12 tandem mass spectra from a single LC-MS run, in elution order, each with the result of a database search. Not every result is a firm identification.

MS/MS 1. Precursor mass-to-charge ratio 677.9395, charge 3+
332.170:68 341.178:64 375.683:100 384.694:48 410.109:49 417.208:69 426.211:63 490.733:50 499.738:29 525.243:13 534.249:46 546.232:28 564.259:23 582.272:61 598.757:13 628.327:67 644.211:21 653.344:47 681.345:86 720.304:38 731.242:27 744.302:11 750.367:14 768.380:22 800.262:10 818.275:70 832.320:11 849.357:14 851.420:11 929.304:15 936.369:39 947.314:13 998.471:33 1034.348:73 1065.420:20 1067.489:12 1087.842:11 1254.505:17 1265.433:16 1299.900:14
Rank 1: RGGHSSVSTESESSSFHSS[Phospho]
Conf.: fairly high, 90%
Other contenders: RGGHSSVSTESESSSFHS[Phospho]S, very low, 5%
Annotation, assuming the first: {"332.17": "b7-H2O++", "341.18": "b7++", "375.68": "b8-H2O++", "384.69": "b8++", "410.11": "y3", "426.21": "b9-H2O++", "490.73": "b10-H2O++", "499.74": "b10++", "534.25": "b11-H2O++", "546.23": "y5-H3PO4", "564.26": "b6-H2O", "582.27": "b6", "644.21": "y5", "681.35": "b7", "720.30": "y7-H3PO4", "731.24": "y6", "750.37": "b8-H2O", "768.38": "b8", "800.26": "y7-H2O", "818.28": "y7", "851.42": "b9-H2O", "929.30": "y8-H2O", "936.37": "y9-H3PO4", "947.31": "y8", "998.47": "b10", "1034.35": "y9", "1065.42": "y10-H3PO4", "1067.49": "b11-H2O"}

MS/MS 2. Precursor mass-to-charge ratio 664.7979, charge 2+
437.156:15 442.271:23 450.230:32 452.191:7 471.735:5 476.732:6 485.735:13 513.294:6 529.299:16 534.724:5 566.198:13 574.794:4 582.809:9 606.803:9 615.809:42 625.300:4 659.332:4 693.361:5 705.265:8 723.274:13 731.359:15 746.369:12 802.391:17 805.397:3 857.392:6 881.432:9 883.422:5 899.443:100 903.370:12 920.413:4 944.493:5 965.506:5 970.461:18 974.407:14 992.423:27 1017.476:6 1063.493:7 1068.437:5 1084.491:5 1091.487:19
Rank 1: FLSHSTDS[Phospho]LNK
Conf.: low, 50%
Other contenders: FLSHST[Phospho]DSLNK, very low, 30%; FLSHS[Phospho]TDSLNK, very low, 15%
Annotation, assuming the first: {"485.74": "b9-H3PO4++", "534.72": "b9++", "615.81": "precursor-H3PO4++", "659.33": "y6-H3PO4", "746.37": "y7-H3PO4", "857.39": "b8-H3PO4", "883.42": "y8-H3PO4", "970.46": "b9-H3PO4", "1068.44": "b9", "1084.49": "b10-H3PO4"}

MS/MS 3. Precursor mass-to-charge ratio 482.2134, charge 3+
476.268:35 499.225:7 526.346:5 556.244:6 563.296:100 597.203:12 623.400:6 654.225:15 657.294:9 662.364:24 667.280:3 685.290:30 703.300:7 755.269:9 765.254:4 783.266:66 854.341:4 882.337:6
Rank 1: SRS[Phospho]GEGEVSGLMR
Conf.: medium, 65%
Other contenders: S[Phospho]RSGEGEVSGLMR, very low, 25%
Annotation, assuming the first: {"476.27": "y4", "499.23": "b5-H3PO4", "556.24": "b6-H3PO4", "563.30": "y5", "597.20": "b5", "654.23": "b6", "662.36": "y6", "685.29": "b7-H3PO4", "755.27": "a7", "765.25": "b7-H2O", "783.27": "b7", "854.34": "a8", "882.34": "b8"}

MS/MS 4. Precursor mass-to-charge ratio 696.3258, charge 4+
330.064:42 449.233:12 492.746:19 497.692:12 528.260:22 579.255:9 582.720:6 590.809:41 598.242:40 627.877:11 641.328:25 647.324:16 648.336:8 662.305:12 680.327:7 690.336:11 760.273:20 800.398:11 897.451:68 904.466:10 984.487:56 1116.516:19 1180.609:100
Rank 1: RHS[Phospho]SETFSSTTTVTPVSPSFAHNPK
Conf.: very low, 35%
Other contenders: RHSS[Phospho]ETFSSTTTVTPVSPSFAHNPK, very low, 35%
Annotation, assuming the first: {"449.23": "y8++", "492.75": "y9++", "497.69": "b8-H2O++", "579.26": "b5-H3PO4", "590.81": "y11++", "641.33": "y12++", "760.27": "b6-H2O", "800.40": "y7", "897.45": "y8", "984.49": "y9", "1180.61": "y11"}

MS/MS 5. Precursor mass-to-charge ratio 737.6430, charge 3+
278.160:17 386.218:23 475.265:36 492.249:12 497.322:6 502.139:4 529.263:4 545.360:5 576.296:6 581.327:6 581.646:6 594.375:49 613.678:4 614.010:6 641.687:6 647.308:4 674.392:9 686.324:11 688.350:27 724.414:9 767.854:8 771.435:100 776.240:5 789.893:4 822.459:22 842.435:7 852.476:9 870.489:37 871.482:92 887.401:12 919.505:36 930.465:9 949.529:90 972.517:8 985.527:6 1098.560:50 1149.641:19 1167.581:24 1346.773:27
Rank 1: SAYQEYDS[Phospho]DSDVPEELKR
Conf.: low, 50%
Other contenders: SAYQEYDSDS[Phospho]DVPEELKR, very low, 35%
Annotation, assuming the first: {"386.22": "y6++", "674.39": "y5", "686.32": "y12-H3PO4++", "767.85": "y13-H3PO4++", "771.44": "y6", "870.49": "y7", "985.53": "y8"}

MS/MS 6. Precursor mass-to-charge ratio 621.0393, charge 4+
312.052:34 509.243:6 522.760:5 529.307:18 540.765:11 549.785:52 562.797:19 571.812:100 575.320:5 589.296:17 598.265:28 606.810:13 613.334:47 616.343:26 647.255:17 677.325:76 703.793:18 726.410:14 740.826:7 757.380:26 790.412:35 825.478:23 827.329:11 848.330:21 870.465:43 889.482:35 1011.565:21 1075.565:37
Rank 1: LSSESHHGGS[Phospho]PIHWVLPAGM[Oxidation]SAK
Conf.: low, 50%
Other contenders: LS[Phospho]SESHHGGSPIHWVLPAGM[Oxidation]SAK, very low, 15%; LSSES[Phospho]HHGGSPIHWVLPAGM[Oxidation]SAK, very low, 10%; LSS[Phospho]ESHHGGSPIHWVLPAGM[Oxidation]SAK, very low, 10%
Annotation, assuming the first: {"509.24": "y5", "606.81": "y11++", "613.33": "y7-CH4SO", "677.33": "y7", "703.79": "b13++", "726.41": "y8-CH4SO", "790.41": "y8", "825.48": "y9-CH4SO", "889.48": "y9", "1011.57": "y10-CH4SO", "1075.57": "y10"}

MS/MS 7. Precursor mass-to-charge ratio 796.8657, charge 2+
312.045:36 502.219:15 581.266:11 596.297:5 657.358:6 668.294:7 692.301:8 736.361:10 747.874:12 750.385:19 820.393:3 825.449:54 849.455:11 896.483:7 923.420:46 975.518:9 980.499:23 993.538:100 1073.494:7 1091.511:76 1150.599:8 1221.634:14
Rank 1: [Acetyl]-ATADTPAPASSGLS[Phospho]PK
Conf.: fairly high, 85%
Annotation: {"502.22": "b5", "581.27": "y5", "657.36": "y7-H3PO4", "668.29": "y6", "747.87": "precursor-H3PO4++", "820.39": "b9-H2O", "825.45": "y9-H3PO4", "896.48": "y10-H3PO4", "923.42": "y9", "993.54": "y11-H3PO4", "1073.49": "y11-H2O", "1091.51": "y11"}

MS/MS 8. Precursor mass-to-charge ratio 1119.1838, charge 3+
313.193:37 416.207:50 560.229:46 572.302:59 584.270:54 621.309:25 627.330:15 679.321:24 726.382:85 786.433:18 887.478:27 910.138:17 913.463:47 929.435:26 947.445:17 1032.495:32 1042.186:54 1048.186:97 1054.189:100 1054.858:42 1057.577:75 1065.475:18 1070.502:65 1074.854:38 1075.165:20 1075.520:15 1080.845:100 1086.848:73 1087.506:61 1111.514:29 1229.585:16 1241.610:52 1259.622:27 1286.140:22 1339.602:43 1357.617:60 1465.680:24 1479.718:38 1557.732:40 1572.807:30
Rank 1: KATDGVTLTGINQTGDQSLPSKPS[Phospho]S[Phospho]VSSYEK
Conf.: very low, 10%
Other contenders: KATDGVTLTGINQTGDQSLPSKPS[Phospho]SVS[Phospho]SYEK, very low, 10%; KATDGVTLTGINQTGDQSLPSKPSS[Phospho]VS[Phospho]SYEK, very low, 10%; KATDGVTLTGINQTGDQSLPSKPSSVS[Phospho]S[Phospho]YEK, very low, 10%
Annotation, assuming the first: {"416.21": "b4", "572.30": "b6", "786.43": "b8", "887.48": "b9", "929.44": "y17-H3PO4++", "1057.58": "b11", "1357.62": "y12-H3PO4", "1557.73": "y14-H3PO4", "1572.81": "b16"}

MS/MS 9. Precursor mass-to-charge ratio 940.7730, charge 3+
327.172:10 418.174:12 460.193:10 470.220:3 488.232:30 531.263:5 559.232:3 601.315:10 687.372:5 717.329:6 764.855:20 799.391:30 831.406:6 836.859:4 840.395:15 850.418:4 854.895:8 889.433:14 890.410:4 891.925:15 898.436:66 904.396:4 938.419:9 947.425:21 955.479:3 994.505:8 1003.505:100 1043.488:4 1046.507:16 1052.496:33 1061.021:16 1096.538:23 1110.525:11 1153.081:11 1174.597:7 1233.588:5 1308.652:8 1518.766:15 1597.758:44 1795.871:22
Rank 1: SAVC[Carbamidomethyl]IADPLPTPS[Phospho]QEKSQTELPDEK
Conf.: fairly high, 85%
Annotation: {"418.17": "b4", "470.22": "y4-H2O", "488.23": "y4", "531.26": "b5", "601.32": "y5", "717.33": "b7", "799.39": "y14-H3PO4++", "831.41": "y7", "898.44": "y16-H3PO4++", "938.42": "y16-H2O++", "947.43": "y16++", "1003.51": "y18-H3PO4++", "1043.49": "y18-H2O++", "1046.51": "y9", "1052.50": "y18++", "1061.02": "y19-H3PO4++", "1096.54": "y20-H3PO4++", "1153.08": "y21-H3PO4++", "1174.60": "y10", "1597.76": "y14-H3PO4", "1795.87": "y16-H3PO4"}

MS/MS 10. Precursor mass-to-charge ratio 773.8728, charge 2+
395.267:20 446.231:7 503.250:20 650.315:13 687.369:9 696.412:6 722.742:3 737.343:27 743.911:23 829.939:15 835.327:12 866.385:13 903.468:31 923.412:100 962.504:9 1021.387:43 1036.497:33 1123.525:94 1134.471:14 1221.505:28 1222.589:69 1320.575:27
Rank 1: ILVSIGESFGTS[Phospho]EK
Conf.: low, 60%
Other contenders: ILVSIGESFGT[Phospho]SEK, very low, 35%
Annotation, assuming the first: {"395.27": "b4-H2O", "503.25": "y5-H3PO4", "650.32": "y6-H3PO4", "737.34": "y7-H3PO4", "835.33": "y7", "866.39": "y8-H3PO4", "923.41": "y9-H3PO4", "1021.39": "y9", "1036.50": "y10-H3PO4", "1123.53": "y11-H3PO4", "1134.47": "y10", "1221.51": "y11", "1222.59": "y12-H3PO4", "1320.58": "y12"}

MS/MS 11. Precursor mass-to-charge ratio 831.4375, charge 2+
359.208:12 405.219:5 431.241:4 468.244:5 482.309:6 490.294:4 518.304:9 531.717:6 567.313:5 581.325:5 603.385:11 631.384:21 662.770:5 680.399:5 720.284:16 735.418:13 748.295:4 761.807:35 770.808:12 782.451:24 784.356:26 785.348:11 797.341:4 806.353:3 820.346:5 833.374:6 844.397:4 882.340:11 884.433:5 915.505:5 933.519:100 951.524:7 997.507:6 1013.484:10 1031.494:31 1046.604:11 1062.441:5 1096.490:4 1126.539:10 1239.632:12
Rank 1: KFELLPTPPLS[Phospho]PSR
Conf.: fairly high, 85%
Annotation: {"359.21": "y3", "405.22": "b3", "518.30": "b4", "631.38": "b5", "735.42": "y7-H3PO4", "782.45": "precursor-H3PO4++", "933.52": "y9-H3PO4", "1013.48": "y9-H2O", "1031.49": "y9", "1046.60": "y10-H3PO4"}

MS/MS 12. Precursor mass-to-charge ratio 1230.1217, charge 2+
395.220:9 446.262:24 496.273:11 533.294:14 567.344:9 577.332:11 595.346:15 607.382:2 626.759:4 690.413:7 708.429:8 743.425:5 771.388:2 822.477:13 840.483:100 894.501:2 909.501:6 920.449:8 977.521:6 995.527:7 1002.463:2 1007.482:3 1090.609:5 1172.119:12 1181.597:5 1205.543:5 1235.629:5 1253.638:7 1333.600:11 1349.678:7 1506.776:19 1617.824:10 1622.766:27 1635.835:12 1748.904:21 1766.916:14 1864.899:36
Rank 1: TPSPLVLEGTIEQSS[Phospho]PPLSPTTK
Conf.: high, 98%
Annotation: {"446.26": "y4", "496.27": "b5", "533.29": "y5", "577.33": "b6-H2O", "595.35": "b6", "607.38": "int(PSPLVL)", "690.41": "b7-H2O", "708.43": "b7", "743.43": "y7", "822.48": "y8-H2O", "840.48": "y8", "894.50": "b9", "909.50": "y9-H3PO4", "977.52": "b10-H2O", "1007.48": "y9", "1090.61": "b11-H2O", "1205.54": "y11-NH3", "1253.64": "y12-H3PO4", "1333.60": "y12-H2O", "1622.77": "y15", "1766.92": "y17-H3PO4", "1864.90": "y17"}

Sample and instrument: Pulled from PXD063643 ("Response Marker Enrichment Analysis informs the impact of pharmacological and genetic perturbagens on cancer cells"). Derived from Homo sapiens. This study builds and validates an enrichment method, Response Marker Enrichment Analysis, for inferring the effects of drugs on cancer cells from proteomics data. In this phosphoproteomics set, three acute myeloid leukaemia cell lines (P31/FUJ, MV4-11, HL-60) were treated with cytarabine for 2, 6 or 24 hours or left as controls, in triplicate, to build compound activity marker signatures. Experimental condition: strain: P31/FUJ; material: acute myeloid leukaemia cell line cells; health: acute myeloid leukaemia; treatment: cytarabine; dose: 2 µM; time: 6 h; extract: phosphopeptide enrichment (TiO2). The digestion used trypsin. Note that the instrument was Q Exactive.